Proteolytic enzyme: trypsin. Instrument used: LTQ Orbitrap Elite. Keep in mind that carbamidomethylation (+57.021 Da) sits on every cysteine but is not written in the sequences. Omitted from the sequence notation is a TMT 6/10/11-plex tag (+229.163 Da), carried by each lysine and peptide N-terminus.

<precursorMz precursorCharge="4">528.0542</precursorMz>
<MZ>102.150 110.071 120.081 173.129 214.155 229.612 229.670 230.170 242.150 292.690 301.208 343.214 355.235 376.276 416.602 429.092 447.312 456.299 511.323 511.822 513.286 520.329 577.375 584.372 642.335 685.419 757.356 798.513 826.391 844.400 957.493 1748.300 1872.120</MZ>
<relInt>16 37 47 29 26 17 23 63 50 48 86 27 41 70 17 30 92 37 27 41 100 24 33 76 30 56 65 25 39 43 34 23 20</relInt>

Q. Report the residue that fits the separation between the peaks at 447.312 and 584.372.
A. Spacing 137.060 -> histidine (H), residue mass 137.059.

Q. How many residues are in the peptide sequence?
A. 15 residues long.

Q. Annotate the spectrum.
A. 110.071 immonium H, 214.155 IQ-CO internal, 230.170 tag ion, 242.150 IQ internal, 292.690 y3 2+, 301.208 b1, 343.214 y4 2+, 355.235 LIQ internal, 376.276 y1, 447.312 y2, 456.299 y6 2+, 511.323 y7-H2O 2+, 511.822 y7-NH3 2+, 513.286 b3, 520.329 y7 2+, 584.372 y3, 642.335 b4, 685.419 y4, 757.356 b5, 798.513 y5, 826.391 b6-H2O, 844.400 b6

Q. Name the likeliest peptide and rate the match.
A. APDEDSLIQLLTHAK - 0.99

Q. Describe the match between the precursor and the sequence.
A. The deviation from the calculated m/z of 528.0544 is -0.3 ppm.

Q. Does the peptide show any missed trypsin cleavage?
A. No.

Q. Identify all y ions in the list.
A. y1, y2, y3, y4, y5, y6 and y7.